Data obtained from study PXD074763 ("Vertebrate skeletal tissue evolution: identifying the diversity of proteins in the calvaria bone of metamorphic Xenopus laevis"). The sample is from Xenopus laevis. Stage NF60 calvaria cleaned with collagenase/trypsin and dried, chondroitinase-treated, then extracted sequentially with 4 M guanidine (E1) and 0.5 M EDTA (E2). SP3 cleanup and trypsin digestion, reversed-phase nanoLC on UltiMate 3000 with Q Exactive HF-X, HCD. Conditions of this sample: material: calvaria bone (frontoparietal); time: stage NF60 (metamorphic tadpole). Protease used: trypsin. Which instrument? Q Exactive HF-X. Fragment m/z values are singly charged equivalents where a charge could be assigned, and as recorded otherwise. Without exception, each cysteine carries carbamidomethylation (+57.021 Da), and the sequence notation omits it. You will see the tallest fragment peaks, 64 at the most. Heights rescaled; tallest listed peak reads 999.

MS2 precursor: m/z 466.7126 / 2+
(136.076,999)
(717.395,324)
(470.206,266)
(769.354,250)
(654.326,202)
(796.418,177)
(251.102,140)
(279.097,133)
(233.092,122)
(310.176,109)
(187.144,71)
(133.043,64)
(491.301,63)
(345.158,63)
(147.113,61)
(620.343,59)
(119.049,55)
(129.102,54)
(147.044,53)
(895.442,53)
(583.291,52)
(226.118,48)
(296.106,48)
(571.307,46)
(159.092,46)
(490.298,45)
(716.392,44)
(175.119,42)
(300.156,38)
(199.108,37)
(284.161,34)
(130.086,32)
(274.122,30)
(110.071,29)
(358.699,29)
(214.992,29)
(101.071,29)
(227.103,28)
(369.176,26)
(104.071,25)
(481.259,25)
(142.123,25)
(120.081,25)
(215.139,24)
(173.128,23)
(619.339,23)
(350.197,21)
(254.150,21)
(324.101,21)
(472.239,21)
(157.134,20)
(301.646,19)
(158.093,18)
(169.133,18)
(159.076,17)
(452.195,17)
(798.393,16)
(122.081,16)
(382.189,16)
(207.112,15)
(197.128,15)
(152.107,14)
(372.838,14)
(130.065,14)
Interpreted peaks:
y1	147.113
y2	310.176
y3	470.206
y4	583.291
y5	654.326
y6	769.354
b2	279.097
y1-H2O	129.102
y1-NH3	130.086
y3-H2O	452.195
a2	251.102
IC internal	274.122
CY-CO internal	296.106
DAI internal	300.156
CY internal	324.101
AIC internal	345.158
imm. C(cam)	133.043
imm. Y	136.076
Top hit: YDAICYK (very high)
Molecular formula: C42H61N9O13S
Calculated mass: 931.4110 Da
Error: -0.3 ppm
Matched intensity: 57%
Cleavages seen: 6 of 6
Stretches of unproven order: none